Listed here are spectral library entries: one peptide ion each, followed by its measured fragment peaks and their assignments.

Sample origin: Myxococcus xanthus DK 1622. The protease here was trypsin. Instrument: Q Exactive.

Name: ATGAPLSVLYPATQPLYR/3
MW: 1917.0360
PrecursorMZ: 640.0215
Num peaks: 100
132.08 12
136.08 100 Y immonium
141.10 18
143.12 12
145.10 8 a2
147.11 15
155.08 14 b2-H2O
157.13 32
159.08 5
159.09 90
169.10 18
169.13 20
170.06 5
171.11 13
173.09 10 b2
173.13 13
175.12 36 y1
180.10 8
183.08 9
183.15 19
185.13 33
185.16 14
187.07 4
187.09 9
187.11 4
191.12 4
197.13 12
199.11 8
201.12 15
211.14 12
212.10 26 b3-H2O
213.16 13
216.10 5
217.14 8
226.12 11 GAP internal
228.13 9
229.12 5
230.11 19 b3
243.13 4
244.11 9
244.17 10
245.13 5
252.13 5 PAT-H2O internal
270.15 8 PAT internal
273.16 11 a4
280.17 12 PLS-H2O internal
282.18 4 APL internal
298.18 11 PLS internal
301.15 12 b4
305.13 5
322.16 17
333.18 10
338.18 5 y2
371.21 4
379.23 14
397.24 5 PLSV internal
398.20 8 b5
404.21 13
414.27 13
442.26 9
464.25 11 y8-H2O++
464.92 5
473.26 19 y8++
510.33 8 PLSVL internal
511.28 5
513.30 4
517.30 16
539.27 10
548.32 57 y4
580.31 4 b7-H2O
596.35 8
616.36 11
626.39 4
675.81 4
676.39 14 y5
679.37 12 b8-H2O
697.38 11 b8
745.41 27
753.40 9
758.77 8
766.36 11
777.42 29 y6
786.97 10
792.46 5 b9-H2O
810.46 8 b9
830.44 9
848.46 19 y7
866.47 5
908.47 42
927.50 9 y8-H2O
936.48 4
937.48 4
945.52 89 y8
947.51 11
981.51 10
1018.58 8
1094.56 30
1108.58 16 y9
1165.60 15
1221.66 8 y10
Conf.: almost certain, 99%

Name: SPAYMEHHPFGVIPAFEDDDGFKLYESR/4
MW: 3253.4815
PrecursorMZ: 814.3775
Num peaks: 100
226.15 6
227.10 17
238.12 8 b3-H2O
244.17 41
245.13 6 y2-NH3
256.13 29 b3
262.15 42 y2
275.13 8 HH internal
302.15 11 PFG internal
316.17 8 PAF internal
332.16 6 PAY internal
373.23 15
374.17 7 y3-NH3
391.20 24 y3
401.22 18 PFGV internal
419.19 9 b4
445.21 8 PAFE internal
500.27 12 y8++
514.31 11 PFGVI internal
529.29 10
535.21 7 MEHH internal
550.24 6 b5
554.26 24 y4
557.78 12 y9++
560.24 10 PAFED internal
584.26 7
585.26 10
596.94 12 y15+++
599.26 7 b10++
615.30 9 y10++
627.77 22 b11++
633.79 11
663.31 19
667.34 34 y5
670.28 4
672.81 3 y11++
675.26 8 PAFEDD internal
677.31 52 b12++
698.27 7
719.85 6
733.85 15 b13++
737.33 10 y12++
751.34 4
768.38 7
769.31 4
785.38 11
788.34 6 a7
790.29 10
792.62 6 y27++++
792.87 7 y27++++ iso1
795.44 21 y6
805.41 8
810.86 22 y13++
816.34 7 b7
846.38 15 y14++
847.41 7
865.91 6
866.39 9
884.45 11
885.91 8 y15-H2O++
886.41 10 y15-NH3++
891.44 4 b16++
894.91 100 y15++
925.41 7
929.47 8
946.45 7
948.46 6
951.44 15 y16++
953.39 24 b8
962.48 6
999.52 21 y8
1000.80 11
1002.51 9
1019.02 4
1020.49 4 y18-H2O++
1024.47 11
1028.55 11
1029.53 8
1030.00 8
1048.51 8
1114.50 17
1141.61 7
1151.55 15 y20++
1167.55 9
1173.57 3
1198.61 3
1211.57 4 y10-H2O
1229.58 12 y10
1282.62 8
1299.66 4
1344.61 14 y11
1353.63 6 b12
1354.62 9 b12 iso1
1357.66 8
1466.69 13 b13
1473.64 10 y12
1487.66 8
1620.73 7 y13
1692.78 4
1788.81 25 y15
Conf.: almost certain, 99%

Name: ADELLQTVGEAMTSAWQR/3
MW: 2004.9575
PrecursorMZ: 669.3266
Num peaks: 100
141.07 8
143.08 5
147.11 18
157.10 5 VG internal
157.13 14
158.09 6 y1-NH3
159.08 20 a2
159.09 8 W immonium
159.11 26
169.10 6
169.13 6
171.08 4
171.11 4
173.13 29 TV-CO internal
175.09 5
175.12 60 y1
183.11 4 TV-H2O internal
183.15 14
185.13 7
187.07 65 b2
187.11 6
187.14 5
197.13 8
199.18 14 LL-CO internal
200.14 4
201.09 4 EA internal
201.11 5
201.12 23 TV internal
211.14 5
212.10 8
213.09 6
215.14 26 EL-CO internal
217.08 4 DE-CO internal
217.14 6
225.12 4 EL-H2O internal
227.18 6 LL internal
228.14 5
229.12 7
233.17 4
240.13 4 TVG-H2O internal
242.15 15 LQ internal
243.13 24 EL internal
245.08 8 DE internal
245.13 4 y3++
251.15 4
258.11 22 GEA internal
258.14 4 TVG internal
261.16 4
274.12 5
286.15 7 y2-NH3
294.18 5
300.16 6
302.15 4
303.18 16 y2
311.17 5
316.11 45 b3
325.19 5 LQT-H2O internal
336.70 24
343.20 6 LQT internal
358.16 15 DEL internal
359.03 5
374.17 4
387.20 4
401.21 4 a4
411.19 4 b4-H2O
429.20 36 b4
430.20 4
440.28 6
444.29 7
478.21 16
489.26 44 y3
514.29 5
542.28 15 b5
560.29 43 y4
575.33 7
589.25 5
606.26 21
611.30 7
625.32 6
647.33 78 y5
672.39 66
719.35 17
748.37 100 y6
748.50 6
771.40 5 b7
785.47 8
786.36 5
843.45 5
850.39 7
861.39 5 y7-H2O
879.41 49 y7
914.51 18
932.44 6 y8-H2O
950.45 28 y8
1043.45 15
1056.53 5 b10
1073.54 6
1118.50 7 y10-H2O
1136.51 39 y10
1415.91 5
Conf.: almost certain, 99%

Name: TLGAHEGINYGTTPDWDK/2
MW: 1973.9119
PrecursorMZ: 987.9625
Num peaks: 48
147.11 18 y1
159.09 21 W immonium
175.12 11
187.14 28 a2
209.10 5 AH internal
213.09 17 PD internal
215.14 9 b2
262.14 41 y2
266.12 7 GAH internal
267.11 10 HE internal
272.16 9 b3
371.17 6
395.17 6 GAHE internal
399.16 9 PDW internal
448.22 37 y3
452.26 19 a5
462.24 7 b5-H2O
480.26 36 b5
514.19 30 PDWD internal
581.28 9
598.30 23
609.30 26 b6
642.28 9 y5-H2O
648.31 9 b7-H2O
660.20 7
660.30 100 y5
666.32 10 b7
751.41 6 a8
761.35 23 y6
779.40 31 b8
789.29 6
816.86 20 y14++
880.89 20 y16++
893.44 18 b9
919.42 11 y8
978.96 20 prec-H2O++
1056.49 22 b10
1082.47 19 y9
1113.52 9 b11
1196.54 33 y10
1279.60 9
1297.60 18 b13-H2O
1315.61 25 b13
1366.62 41 y12
1477.66 8 y13-H2O
1495.65 26 y13
1527.71 19 b15
1632.71 9 y14
Conf.: almost certain, 99%

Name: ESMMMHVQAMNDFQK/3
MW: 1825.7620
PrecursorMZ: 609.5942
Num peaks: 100
126.06 27
127.09 18
129.10 95 y1-H2O
130.07 9
130.09 30 y1-NH3
136.08 81
143.12 16
145.10 18
147.11 56 y1
155.08 20
157.13 20
159.09 67
166.06 18
169.10 9
169.13 14
171.08 42
171.11 17
173.09 13
175.09 16
175.12 63
183.08 17
183.15 9
185.17 25
187.07 9
187.09 19
187.11 17
189.09 32 a2
197.13 21
199.07 23 b2-H2O
201.12 16
203.12 16
207.11 22
209.14 28
213.16 14
215.14 18
217.08 28 b2
217.13 20
219.15 55
235.11 12
237.13 32
241.11 9
245.13 34
247.14 15
257.16 19 y2-H2O
258.14 32 y2-NH3
266.16 36
269.11 72
275.17 25 y2
312.10 37
330.11 69 b3-H2O
352.16 26
362.17 17
368.18 24 MHV internal
381.25 24
385.15 22
400.15 43 MMH internal
422.24 39 y3
428.29 9
430.21 13 VQAM internal
430.28 25
480.26 9
496.23 9 MHVQ internal
499.22 19 MMHV internal
529.35 24
537.27 20 y4
552.28 19
556.95 9
588.33 9
600.39 33
615.36 16
651.32 57
666.31 9
674.81 20 y11++
713.47 15
729.25 20 b6-H2O
740.33 18 y12++
750.41 24
774.45 16
782.35 29 y6
790.43 19
800.43 15
801.43 23
828.32 16 b7-H2O
830.45 18
853.39 48 y7
859.41 45
860.40 36
882.47 16
887.51 9
941.47 17
945.50 9
956.38 20 b8-H2O
964.42 24 y8-NH3
981.45 22 y8
988.53 20
1027.43 18 b9-H2O
1044.58 16
1080.51 42 y9
1100.61 100
1228.73 9
Conf.: almost certain, 99%

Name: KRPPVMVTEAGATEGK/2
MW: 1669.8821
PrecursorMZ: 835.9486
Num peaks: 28
129.10 47 y1-H2O
147.11 16 y1
186.57 13
200.10 16 AGA internal
204.13 100 y2
228.07 16
234.07 13
268.18 61 b2-NH3
285.20 71 b2
315.17 13 y3-H2O
333.18 23 y3
434.23 24 y4
562.28 18 y6
619.34 16 b12++
633.32 15 y7
734.89 17
762.90 24 b15++
771.90 45 y15++
817.94 15
826.94 53 prec-H2O++
910.54 16
1038.57 43 b9
1237.67 39 b12
1238.69 15
1338.72 17 b13
1386.69 77 y14
1467.77 69 b14
1524.80 17
Conf.: almost certain, 99%